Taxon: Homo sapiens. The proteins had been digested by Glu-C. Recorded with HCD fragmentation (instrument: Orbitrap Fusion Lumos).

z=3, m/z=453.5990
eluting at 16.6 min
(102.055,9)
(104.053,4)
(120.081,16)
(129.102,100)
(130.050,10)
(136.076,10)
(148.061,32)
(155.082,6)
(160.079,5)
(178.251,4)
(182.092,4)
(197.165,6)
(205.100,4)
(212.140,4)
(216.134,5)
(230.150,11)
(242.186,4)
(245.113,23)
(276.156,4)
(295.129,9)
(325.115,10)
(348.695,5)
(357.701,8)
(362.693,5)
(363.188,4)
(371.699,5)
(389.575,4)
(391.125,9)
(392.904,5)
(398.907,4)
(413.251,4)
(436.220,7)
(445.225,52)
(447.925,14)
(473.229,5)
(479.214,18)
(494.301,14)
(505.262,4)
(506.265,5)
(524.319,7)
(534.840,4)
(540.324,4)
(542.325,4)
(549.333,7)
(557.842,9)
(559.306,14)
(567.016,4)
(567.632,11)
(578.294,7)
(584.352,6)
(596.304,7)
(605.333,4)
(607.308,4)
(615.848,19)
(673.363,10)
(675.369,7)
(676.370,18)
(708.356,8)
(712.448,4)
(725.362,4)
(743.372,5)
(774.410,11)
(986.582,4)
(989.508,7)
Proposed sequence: KLKMLRKESPE 0.99
Formula: C59H107N17O17S | Share of listed intensity explained: 24% | Bond coverage: 5 of 10 | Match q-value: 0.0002 | Source protein: Something about silencing protein 10 (UTP3, Q9NQZ2) | Position in protein: 215-225 | Protein's organism: Homo sapiens | Order taken from the database: M4-S9
Peaks accounted for: 102.06: imm. E | 104.05: imm. M | 130.05: y1-H2O | 148.06: y1 | 242.19: b2 | 245.11: y2 | 447.93: precursor-NH3 3+ | 549.33: b9-NH3 2+ | 557.84: b9 2+ | 559.31: y9 2+ | 615.85: y10 2+ | 989.51: y8